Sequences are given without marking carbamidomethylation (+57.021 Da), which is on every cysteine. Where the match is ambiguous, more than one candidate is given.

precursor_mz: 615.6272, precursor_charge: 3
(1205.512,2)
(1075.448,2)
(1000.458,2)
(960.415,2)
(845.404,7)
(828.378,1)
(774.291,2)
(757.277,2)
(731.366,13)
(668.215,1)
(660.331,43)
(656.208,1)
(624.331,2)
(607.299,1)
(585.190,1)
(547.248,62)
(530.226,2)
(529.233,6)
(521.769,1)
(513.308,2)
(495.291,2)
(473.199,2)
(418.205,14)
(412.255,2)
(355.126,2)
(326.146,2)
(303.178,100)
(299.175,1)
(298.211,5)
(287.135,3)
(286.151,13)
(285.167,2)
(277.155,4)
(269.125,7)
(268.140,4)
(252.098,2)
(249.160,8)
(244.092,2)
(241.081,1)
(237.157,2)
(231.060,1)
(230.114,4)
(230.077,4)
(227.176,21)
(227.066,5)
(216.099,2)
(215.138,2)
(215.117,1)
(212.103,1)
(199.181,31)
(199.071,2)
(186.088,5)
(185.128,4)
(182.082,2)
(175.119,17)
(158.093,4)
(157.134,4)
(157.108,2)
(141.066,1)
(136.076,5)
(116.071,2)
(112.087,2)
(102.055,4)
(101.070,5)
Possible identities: {"ILANTQEDDNAIEDQR": "very strong, 99%"}
Chemical formula: C74H121N23O32 | Precursor mass error: +2.7 ppm | Matched intensity: 87% | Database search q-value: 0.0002 | Precursor neutral mass: 1843.860 Da
Peak assignments: 175.12 is y1, 303.18 is y2, 418.21 is y3, 547.25 is y4, 660.33 is y5, 731.37 is y6, 845.40 is y7, 227.18 is b2, 298.21 is b3, 412.26 is b4, 513.31 is b5, 1000.46 is b9, 157.11 is y1-H2O, 158.09 is y1-NH3, 285.17 is y2-H2O, 286.15 is y2-NH3, 529.23 is y4-H2O, 530.23 is y4-NH3, 828.38 is y7-NH3, 495.29 is b5-H2O, 624.33 is b6-NH3, 199.18 is a2, 157.13 is int(LA-CO), 185.13 is int(LA), 186.09 is int(AN), 212.10 is int(TQ-H2O), 216.10 is int(NT), 230.08 is int(DN), 230.11 is int(TQ), 231.06 is int(DD), 244.09 is int(DQ), 269.13 is int(ANT-H2O), 287.14 is int(ANT), 473.20 is int(NTQE), 101.07 is Q immonium, 102.06 is E immonium, 112.09 is R-NH3 immonium

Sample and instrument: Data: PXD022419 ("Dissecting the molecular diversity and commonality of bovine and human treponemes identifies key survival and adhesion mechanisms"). Experimental condition: organism: Treponema pedis; material: cell pellet. Digestion protease: trypsin. Instrument for these spectra: Q Exactive.